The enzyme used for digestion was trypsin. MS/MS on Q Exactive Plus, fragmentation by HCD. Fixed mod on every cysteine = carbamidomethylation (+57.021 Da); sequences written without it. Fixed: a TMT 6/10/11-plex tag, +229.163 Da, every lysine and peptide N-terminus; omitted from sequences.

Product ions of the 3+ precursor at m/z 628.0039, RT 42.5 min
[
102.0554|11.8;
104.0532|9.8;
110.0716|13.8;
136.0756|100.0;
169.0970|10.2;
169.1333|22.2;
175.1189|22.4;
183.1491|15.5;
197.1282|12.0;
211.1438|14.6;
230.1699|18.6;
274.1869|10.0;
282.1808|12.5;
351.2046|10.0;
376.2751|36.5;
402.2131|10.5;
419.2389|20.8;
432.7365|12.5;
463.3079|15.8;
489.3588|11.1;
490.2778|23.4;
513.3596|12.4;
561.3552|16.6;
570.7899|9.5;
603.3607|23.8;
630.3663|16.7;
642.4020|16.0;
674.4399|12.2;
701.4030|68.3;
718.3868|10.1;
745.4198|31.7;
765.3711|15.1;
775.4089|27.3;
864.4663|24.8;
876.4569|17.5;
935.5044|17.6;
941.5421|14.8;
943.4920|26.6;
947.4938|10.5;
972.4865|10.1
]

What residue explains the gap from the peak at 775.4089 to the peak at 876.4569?
Peak-to-peak difference 101.0480; matches threonine (T), residue mass 101.0477.

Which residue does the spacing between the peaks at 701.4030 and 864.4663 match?
Peak-to-peak difference 163.0633; matches tyrosine (Y), residue mass 163.0633.

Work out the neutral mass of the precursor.
Mass (neutral) 1880.990 Da, computed as (m/z − 1.00728) × 3.

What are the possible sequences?
1. TLEGAYAATGDIAPFR [0.99]

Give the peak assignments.
mz,ion
136.0756,imm(Y)
701.4030,b5+
775.4089,y7+
864.4663,b6+
603.3607,y5+
490.2778,y4+
175.1189,y1+
419.2389,y3+
230.1699,tag ion
935.5044,b7+
876.4569,y8+
630.3663,b4+
282.1808,int(IAP)
102.0554,imm(E)
947.4938,y9+
402.2131,y3-NH3+
169.0970,int(AP)
718.3868,y6+
Further peaks fit a co-eluting peptide: VLAEEGDPVTLDQLR (3+), giving b3+ 513.3596, b4+ 642.4020, y6+ 745.4198, y8+ 941.5421, b7+ 943.4920